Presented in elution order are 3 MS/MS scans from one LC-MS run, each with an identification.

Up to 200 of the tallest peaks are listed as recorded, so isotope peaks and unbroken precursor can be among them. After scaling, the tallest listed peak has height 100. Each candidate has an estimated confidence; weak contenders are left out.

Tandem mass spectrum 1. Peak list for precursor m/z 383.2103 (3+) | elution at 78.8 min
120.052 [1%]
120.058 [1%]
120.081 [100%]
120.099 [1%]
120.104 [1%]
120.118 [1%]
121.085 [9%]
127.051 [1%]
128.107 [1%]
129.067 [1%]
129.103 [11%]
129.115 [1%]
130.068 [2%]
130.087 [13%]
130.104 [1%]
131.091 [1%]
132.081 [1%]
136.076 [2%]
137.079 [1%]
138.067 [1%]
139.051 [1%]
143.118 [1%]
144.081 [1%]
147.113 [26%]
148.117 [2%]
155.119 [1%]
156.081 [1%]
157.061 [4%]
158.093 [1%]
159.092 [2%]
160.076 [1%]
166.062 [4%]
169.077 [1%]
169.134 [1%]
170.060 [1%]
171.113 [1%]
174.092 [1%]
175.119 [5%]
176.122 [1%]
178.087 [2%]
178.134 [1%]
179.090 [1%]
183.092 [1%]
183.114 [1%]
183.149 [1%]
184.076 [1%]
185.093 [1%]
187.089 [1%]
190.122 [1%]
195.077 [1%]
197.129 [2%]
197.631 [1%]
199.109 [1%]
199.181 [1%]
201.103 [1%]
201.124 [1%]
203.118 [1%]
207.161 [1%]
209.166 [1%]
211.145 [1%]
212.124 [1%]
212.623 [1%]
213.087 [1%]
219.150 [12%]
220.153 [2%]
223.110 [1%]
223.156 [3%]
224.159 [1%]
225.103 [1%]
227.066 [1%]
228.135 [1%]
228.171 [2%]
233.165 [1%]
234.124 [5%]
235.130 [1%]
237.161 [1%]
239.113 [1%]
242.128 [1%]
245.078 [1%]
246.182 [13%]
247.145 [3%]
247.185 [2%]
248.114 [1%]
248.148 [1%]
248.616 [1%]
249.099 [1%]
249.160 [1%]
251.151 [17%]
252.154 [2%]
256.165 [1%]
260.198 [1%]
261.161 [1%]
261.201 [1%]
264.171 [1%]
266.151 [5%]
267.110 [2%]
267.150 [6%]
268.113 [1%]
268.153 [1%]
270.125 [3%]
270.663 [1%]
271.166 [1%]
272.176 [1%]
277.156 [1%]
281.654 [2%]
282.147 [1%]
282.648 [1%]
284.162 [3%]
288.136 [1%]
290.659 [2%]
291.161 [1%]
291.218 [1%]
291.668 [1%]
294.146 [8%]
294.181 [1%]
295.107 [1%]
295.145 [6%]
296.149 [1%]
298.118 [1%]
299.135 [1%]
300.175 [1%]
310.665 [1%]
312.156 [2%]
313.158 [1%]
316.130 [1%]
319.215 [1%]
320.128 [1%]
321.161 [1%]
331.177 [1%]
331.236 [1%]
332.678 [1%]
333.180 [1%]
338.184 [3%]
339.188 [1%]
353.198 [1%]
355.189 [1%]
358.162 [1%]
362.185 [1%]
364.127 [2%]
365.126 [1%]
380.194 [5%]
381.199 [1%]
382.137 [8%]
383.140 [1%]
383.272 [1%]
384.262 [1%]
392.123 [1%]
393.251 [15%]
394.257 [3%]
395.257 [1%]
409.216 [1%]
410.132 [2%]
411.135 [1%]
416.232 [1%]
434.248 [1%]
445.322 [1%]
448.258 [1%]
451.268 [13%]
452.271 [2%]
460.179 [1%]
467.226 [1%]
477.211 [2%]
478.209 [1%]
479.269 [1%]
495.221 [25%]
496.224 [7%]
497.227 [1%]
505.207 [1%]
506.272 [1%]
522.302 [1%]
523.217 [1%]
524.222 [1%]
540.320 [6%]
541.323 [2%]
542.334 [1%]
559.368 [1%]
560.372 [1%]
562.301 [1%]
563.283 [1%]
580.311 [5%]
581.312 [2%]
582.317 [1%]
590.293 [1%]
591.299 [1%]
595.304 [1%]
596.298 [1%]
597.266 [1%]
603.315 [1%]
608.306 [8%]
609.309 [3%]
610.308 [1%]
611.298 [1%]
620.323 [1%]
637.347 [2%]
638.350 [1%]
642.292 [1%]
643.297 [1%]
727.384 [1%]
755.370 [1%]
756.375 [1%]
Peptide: LHEDLFFVK, near certain, 99%
Mods: none
Molecular formula: C56H82N12O14
Protein: Microvitellogenin-like (A0A8R1WPM9)
Explained peaks: y_1 = 147.11; y_2 = 246.18; y_3 = 393.25; y_3++ = 197.13; y_4 = 540.32; y_4++ = 270.66; b_2 = 251.15; b_3 = 380.19; b_4 = 495.22; b_4++ = 248.11; b_5 = 608.31; b_6 = 755.37; y_1-H2O = 129.10; y_1-NH3 = 130.09; y_2-H2O = 228.17; b_3-H2O = 362.19; b_4-H2O = 477.21; b_5-H2O = 590.29; a_2 = 223.16; a_4 = 467.23; a_5 = 580.31; a_6 = 727.38; int. FV-CO = 219.15; int. ED-H2O = 227.07; int. LF-CO = 233.17; int. HE-CO = 239.11; int. ED = 245.08; int. FV = 247.15; int. HE-H2O = 249.10; int. LF = 261.16; int. HE = 267.11; int. FF-CO = 267.15; int. FF = 295.15; int. EDL = 358.16; int. HED-H2O = 364.13; int. HED = 382.14; imm(F) = 120.08; y_1-NH3 isotope = 131.09; y_1 isotope = 148.12; y_3++ isotope = 197.63; int. FV-CO isotope = 220.15; a_2 isotope = 224.16; y_2 isotope = 247.19; int. FV isotope = 248.15; b_4++ isotope = 248.62; b_2 isotope = 252.15; int. HE isotope = 268.11; int. FF-CO isotope = 268.15; y_4++ isotope = 271.17; int. FF isotope = 296.15; int. HED-H2O isotope = 365.13; b_3 isotope = 381.20; int. HED isotope = 383.14; y_3 isotope = 394.26; y_3 2nd isotope = 395.26; b_4 isotope = 496.22; b_4 2nd isotope = 497.23; y_4 isotope = 541.32; a_5 isotope = 581.31; a_5 2nd isotope = 582.32; b_5-H2O isotope = 591.30; b_5 isotope = 609.31; b_5 2nd isotope = 610.31; b_6 isotope = 756.38

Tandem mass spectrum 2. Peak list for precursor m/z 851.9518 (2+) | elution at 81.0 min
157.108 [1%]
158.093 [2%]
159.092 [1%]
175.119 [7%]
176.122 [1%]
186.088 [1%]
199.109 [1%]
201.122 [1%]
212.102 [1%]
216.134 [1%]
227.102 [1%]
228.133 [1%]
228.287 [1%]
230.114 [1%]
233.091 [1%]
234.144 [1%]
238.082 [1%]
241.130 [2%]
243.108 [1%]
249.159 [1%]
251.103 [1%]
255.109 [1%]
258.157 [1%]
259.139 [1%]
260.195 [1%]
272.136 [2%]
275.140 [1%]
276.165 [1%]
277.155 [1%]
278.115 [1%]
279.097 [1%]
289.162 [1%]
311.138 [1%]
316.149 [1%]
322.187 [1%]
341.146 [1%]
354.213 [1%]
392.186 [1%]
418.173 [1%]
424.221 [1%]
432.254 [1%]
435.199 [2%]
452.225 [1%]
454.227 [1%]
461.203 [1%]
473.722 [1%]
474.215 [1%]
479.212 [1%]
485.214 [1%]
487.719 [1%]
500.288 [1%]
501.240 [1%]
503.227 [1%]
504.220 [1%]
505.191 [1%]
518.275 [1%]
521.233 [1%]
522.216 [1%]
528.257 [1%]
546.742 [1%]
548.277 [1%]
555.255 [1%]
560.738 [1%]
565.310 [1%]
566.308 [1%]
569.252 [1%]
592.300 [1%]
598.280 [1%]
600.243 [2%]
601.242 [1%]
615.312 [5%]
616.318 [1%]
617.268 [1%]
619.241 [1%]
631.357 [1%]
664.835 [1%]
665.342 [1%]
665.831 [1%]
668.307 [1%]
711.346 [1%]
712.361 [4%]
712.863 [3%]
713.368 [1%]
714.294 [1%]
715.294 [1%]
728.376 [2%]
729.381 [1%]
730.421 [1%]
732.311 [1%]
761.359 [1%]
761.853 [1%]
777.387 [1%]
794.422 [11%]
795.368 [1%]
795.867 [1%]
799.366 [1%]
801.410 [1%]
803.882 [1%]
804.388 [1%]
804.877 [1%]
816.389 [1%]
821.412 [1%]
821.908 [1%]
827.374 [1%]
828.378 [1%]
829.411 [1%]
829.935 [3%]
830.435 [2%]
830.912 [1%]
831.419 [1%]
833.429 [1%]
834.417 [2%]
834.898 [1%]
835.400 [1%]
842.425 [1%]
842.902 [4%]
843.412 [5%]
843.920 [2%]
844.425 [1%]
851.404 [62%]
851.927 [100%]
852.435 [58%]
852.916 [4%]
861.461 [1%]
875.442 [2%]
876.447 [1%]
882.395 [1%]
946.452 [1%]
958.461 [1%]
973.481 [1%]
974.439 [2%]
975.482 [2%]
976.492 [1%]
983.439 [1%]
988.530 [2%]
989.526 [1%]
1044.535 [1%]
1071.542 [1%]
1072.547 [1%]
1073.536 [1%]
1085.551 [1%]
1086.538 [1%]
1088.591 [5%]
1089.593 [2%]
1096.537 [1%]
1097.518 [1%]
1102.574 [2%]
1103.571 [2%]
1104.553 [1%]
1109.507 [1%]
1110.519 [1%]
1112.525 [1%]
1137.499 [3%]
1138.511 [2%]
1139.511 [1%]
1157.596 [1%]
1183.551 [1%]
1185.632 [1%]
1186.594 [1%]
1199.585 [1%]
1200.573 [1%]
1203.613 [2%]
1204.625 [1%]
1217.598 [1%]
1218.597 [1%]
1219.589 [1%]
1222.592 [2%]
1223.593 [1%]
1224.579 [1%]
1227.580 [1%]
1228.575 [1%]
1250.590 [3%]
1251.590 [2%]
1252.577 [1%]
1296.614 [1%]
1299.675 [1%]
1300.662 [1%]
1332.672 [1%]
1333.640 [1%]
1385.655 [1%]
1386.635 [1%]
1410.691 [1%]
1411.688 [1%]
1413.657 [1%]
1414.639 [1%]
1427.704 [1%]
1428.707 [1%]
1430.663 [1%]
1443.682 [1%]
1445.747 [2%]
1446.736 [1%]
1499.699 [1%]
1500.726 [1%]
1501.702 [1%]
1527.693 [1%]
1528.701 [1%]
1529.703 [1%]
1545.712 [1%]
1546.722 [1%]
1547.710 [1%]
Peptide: TRLEDLNMVLNQTR, near certain, 99%
Mods: none
Molecular formula: C70H123N23O24S
Protein: V-type proton ATPase subunit a (A0A8R1WN65)
Explained peaks: y_1 = 175.12; y_2 = 276.17; y_4 = 518.28; y_5 = 631.36; y_6 = 730.42; y_7 = 861.46; y_9 = 1088.59; y_10 = 1203.61; y_11 = 1332.67; y_12 = 1445.75; b_2 = 258.16; b_4 = 500.29; b_5 = 615.31; b_8 = 973.48; b_9 = 1072.55; b_10 = 1185.63; b_11 = 1299.68; y_1-H2O = 157.11; y_1-NH3 = 158.09; y_2-NH3 = 259.14; y_4-NH3 = 501.24; y_10-NH3 = 1186.59; b_2-NH3 = 241.13; b_3-NH3 = 354.21; b_5-NH3 = 598.28; y_1 isotope = 176.12; b_5 isotope = 616.32; y_9 isotope = 1089.59; y_10 isotope = 1204.63

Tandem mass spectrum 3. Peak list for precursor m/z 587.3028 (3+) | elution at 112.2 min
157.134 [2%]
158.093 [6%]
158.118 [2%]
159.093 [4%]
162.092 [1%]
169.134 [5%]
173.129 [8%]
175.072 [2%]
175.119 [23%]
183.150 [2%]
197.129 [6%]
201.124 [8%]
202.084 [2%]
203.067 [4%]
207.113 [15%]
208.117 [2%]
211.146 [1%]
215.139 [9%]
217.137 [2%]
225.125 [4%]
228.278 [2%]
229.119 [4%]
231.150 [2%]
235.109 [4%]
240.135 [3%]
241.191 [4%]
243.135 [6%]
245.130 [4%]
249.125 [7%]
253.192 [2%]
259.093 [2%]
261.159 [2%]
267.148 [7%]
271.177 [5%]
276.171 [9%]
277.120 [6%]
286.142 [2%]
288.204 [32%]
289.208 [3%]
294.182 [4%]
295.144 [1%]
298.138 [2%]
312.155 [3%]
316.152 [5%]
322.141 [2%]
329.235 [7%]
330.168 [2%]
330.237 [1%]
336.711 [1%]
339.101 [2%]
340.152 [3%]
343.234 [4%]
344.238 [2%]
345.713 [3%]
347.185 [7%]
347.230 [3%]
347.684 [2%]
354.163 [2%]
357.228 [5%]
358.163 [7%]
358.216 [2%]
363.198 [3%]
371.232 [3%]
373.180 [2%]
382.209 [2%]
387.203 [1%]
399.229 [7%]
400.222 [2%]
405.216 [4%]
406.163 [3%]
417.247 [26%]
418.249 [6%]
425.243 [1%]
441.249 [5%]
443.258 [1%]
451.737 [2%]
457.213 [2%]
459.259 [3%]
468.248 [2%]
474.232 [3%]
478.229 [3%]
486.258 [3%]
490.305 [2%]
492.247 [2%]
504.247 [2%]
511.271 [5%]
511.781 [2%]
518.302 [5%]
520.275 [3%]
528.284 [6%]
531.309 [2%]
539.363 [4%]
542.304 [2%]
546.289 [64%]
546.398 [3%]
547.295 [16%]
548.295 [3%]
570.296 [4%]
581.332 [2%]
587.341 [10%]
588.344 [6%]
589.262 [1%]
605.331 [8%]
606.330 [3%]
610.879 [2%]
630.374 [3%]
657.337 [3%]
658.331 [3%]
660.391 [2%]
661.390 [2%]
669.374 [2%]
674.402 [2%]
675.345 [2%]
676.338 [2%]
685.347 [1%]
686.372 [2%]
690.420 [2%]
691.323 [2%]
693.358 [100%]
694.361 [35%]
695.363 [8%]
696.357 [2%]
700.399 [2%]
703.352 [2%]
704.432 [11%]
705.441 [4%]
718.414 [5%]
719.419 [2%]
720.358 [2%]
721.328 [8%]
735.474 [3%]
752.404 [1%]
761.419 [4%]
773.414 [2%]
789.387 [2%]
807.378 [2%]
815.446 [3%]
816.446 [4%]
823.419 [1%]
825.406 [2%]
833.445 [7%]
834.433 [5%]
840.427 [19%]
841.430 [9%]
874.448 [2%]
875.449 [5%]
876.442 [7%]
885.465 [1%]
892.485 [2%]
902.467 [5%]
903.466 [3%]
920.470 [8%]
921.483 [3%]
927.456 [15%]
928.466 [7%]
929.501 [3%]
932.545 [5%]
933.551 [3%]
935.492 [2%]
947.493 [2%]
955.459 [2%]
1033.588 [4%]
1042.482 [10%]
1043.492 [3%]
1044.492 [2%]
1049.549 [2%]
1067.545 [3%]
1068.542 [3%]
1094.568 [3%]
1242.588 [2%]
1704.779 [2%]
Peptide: FKELSLDSFFEELR, near certain, 99%
Mods: none
Molecular formula: C82H122N18O25
Explained peaks: y_1 = 175.12; y_2 = 288.20; y_3 = 417.25; y_4 = 546.29; y_5 = 693.36; y_5++ = 347.19; y_6 = 840.43; y_7 = 927.46; y_8 = 1042.48; y_10 = 1242.59; b_2 = 276.17; b_3 = 405.22; b_4 = 518.30; b_5 = 605.33; b_6 = 718.41; b_7 = 833.45; b_8 = 920.47; b_9 = 1067.55; y_1-NH3 = 158.09; y_2-NH3 = 271.18; y_3-NH3 = 400.22; y_4-H2O = 528.28; y_5-H2O = 675.35; y_5-NH3 = 676.34; b_3-H2O = 387.20; b_6-H2O = 700.40; b_8-H2O = 902.47; b_8-H2O++ = 451.74; a_4 = 490.31; a_6 = 690.42; a_8 = 892.49; int. LS-CO = 173.13; int. DS-CO = 175.07; int. LS = 201.12; int. DS = 203.07; int. SF-CO = 207.11; int. EL-CO = 215.14; int. EL-H2O = 225.13; int. LD = 229.12; int. SF = 235.11; int. EL = 243.14; int. FE-CO = 249.13; int. EE = 259.09; int. FF-CO = 267.15; int. FE = 277.12; int. FF = 295.14; int. SLD-H2O = 298.14; int. ELS-H2O = 312.16; int. SLD = 316.15; int. ELS = 330.17; int. KEL = 371.23; int. FEE = 406.16; int. SF-CO isotope = 208.12; y_2 isotope = 289.21; y_5++ isotope = 347.68; y_3 isotope = 418.25; y_4 isotope = 547.30; y_4 2nd isotope = 548.30; b_5 isotope = 606.33; y_5 isotope = 694.36; y_5 2nd isotope = 695.36; b_6 isotope = 719.42; y_6 isotope = 841.43; b_8-H2O isotope = 903.47; y_7 isotope = 928.47; y_8 isotope = 1043.49; y_8 2nd isotope = 1044.49; b_9 isotope = 1068.54

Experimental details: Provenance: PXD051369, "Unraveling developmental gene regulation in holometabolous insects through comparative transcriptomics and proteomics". organism=Bombyx mori. Sample details: material: whole animal; time: pupa, day 3 post-pupation; stage: pupa. The peptides come from proteins digested with trypsin. The spectra come from Orbitrap Exploris 480, and fragmentation was by HCD.